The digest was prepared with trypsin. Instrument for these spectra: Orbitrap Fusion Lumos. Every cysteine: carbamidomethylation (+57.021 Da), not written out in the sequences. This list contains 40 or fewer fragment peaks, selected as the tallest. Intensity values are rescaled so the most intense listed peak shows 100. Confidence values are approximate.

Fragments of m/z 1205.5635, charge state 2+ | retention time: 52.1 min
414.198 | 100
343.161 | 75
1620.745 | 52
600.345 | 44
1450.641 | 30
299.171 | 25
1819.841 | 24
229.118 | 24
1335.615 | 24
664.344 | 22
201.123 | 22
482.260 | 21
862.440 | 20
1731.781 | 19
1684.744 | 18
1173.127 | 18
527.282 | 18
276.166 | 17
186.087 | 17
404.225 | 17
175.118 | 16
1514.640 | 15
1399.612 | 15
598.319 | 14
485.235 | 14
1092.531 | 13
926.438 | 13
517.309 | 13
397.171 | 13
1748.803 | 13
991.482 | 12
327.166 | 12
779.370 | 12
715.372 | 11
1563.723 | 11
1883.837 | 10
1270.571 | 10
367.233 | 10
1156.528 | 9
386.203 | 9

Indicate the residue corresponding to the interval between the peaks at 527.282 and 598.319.
Difference 71.037, in line with alanine (A) (residue mass 71.037).

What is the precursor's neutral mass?
2409.112 Da, from (m/z − 1.00728) × 2.

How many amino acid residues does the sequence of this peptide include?
21 residues.

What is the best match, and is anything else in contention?
1. DLNALAQGLDENTEFDM[+15.9949]LQTR | 99%

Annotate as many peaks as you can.
414.198 → b4
343.161 → b3
1620.745 → y14-64
600.345 → y5-64
1450.641 → y12-64
299.171 → internal-LNA
1819.841 → y16-64
229.118 → b2
1335.615 → y11-64
664.344 → y5
201.123 → a2
862.440 → y7-64
1684.744 → y14
527.282 → b5
276.166 → y2
186.087 → internal-NA
404.225 → y3
175.118 → y1
1514.640 → y12
1399.612 → y11
598.319 → b6
1092.531 → y9-64
926.438 → y7
517.309 → y4
397.171 → b4-17
1748.803 → y15-64
991.482 → y8-64
779.370 → y6
715.372 → y6-64
1563.723 → y13-64
1883.837 → y16
1270.571 → y10
1156.528 → y9
386.203 → a4

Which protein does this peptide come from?
Tryptophanase (tnaA, E9RK37), residues 298 to 318 (other genes whose proteins hold it: 2).

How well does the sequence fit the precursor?
Taking 1205.5632 as the calculated m/z, the error equals +0.3 ppm.

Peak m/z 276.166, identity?
For m/z 276.166, the assignment is y2: the last 2 residues (TR), charge 1+.